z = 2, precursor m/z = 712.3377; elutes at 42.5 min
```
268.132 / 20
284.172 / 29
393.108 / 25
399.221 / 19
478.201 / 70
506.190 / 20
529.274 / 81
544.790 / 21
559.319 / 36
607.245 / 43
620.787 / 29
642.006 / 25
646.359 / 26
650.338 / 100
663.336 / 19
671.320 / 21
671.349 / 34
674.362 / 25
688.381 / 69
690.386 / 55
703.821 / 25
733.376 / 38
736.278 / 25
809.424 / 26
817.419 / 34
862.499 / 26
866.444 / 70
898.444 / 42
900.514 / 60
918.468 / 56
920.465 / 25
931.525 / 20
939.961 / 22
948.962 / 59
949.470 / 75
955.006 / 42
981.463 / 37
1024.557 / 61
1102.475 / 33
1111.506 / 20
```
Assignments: 284.172: y2; 688.381: y5; 817.419: y6; 918.468: y7; 544.790: y9^2+; 393.108: b4; 506.190: b5; 607.245: b6; 736.278: b7; 671.349: y5-NH3; 703.821: p-NH3^2+
Best candidate: SPC[Trioxidation]GLTEQYLHK (prob. 85%)
Modified residues: trioxidation on C3
Chemical formula: C60H94N16O22S
Theoretical neutral mass: 1422.6449 Da
Precursor mass error: +11.2 ppm
Explained intensity: 24%
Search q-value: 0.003
Precursor neutral mass: 1422.661 Da
Residues the ladder does not order: S1-C3, Q8-L10, H11-K12

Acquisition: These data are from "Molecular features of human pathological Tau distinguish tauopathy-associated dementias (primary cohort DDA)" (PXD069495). Sample species: Homo sapiens. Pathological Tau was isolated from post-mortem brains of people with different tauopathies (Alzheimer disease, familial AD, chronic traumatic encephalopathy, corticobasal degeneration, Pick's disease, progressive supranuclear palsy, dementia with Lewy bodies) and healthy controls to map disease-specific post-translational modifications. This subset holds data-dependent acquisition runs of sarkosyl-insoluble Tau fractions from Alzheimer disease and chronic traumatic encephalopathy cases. Conditions of this sample: material: cerebral cortex; clinical group: Alzheimer disease; extract: sarkosyl-insoluble fraction. Proteins were cut into peptides with trypsin. Spectrometer: timsTOF Pro.